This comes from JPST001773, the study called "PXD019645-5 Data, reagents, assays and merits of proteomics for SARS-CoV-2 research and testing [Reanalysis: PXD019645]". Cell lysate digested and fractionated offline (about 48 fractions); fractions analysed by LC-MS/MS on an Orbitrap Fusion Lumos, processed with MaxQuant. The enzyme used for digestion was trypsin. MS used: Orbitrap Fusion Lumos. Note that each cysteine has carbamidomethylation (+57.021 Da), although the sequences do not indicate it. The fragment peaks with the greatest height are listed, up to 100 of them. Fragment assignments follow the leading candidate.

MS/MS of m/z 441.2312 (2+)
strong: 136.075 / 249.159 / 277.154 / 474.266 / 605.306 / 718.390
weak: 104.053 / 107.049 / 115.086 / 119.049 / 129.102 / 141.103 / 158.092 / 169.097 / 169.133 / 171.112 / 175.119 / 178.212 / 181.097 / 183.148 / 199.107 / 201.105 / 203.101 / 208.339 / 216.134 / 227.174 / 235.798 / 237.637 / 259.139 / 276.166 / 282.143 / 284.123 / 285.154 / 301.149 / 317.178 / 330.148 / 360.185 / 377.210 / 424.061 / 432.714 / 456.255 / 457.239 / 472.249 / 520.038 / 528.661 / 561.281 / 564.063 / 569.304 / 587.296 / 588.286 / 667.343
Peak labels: {"474.27": "y4", "605.31": "y5", "249.16": "a2", "136.08": "Y immonium", "277.15": "b2", "718.39": "y6", "237.64": "y4²⁺", "457.24": "y4-NH3", "175.12": "y1", "104.05": "M immonium", "456.26": "y4-H2O", "588.29": "y5-NH3", "587.30": "y5-H2O", "158.09": "y1-NH3", "432.71": "parent-NH3²⁺"}
Suggested sequence: YLMAIDR 85% / anything else 15%
Mass error: +0.2 ppm
Share of listed intensity explained: 86%
Bond coverage: 4 of 6
Neutral mass: 880.448 Da
Stretches of unproven order: A4-D6